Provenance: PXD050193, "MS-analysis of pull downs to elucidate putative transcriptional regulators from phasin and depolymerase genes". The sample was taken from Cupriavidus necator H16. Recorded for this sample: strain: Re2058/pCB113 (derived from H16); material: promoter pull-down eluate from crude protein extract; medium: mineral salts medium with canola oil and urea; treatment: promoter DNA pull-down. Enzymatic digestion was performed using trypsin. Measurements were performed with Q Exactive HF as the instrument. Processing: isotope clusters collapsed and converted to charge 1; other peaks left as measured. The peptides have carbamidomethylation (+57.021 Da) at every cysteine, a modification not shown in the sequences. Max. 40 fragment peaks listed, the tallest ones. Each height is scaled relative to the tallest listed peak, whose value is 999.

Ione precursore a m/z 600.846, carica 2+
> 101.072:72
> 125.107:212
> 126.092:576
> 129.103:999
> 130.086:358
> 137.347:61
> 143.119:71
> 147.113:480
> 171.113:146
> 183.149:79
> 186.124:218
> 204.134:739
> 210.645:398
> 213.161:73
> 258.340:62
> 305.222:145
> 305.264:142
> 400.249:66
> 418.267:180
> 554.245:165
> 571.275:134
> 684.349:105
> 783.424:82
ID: [+42.0106]-KGDEVIVLTGK (75%)
Observed mass: 1199.677 Da
Fragment assignments:
147.113 y1
204.134 y2
418.267 y4
171.113 b1
571.275 b5
783.424 b7
129.103 y1-18
130.086 y1-17
186.124 y2-18
554.245 b5-17
143.119 a1
213.161 int VI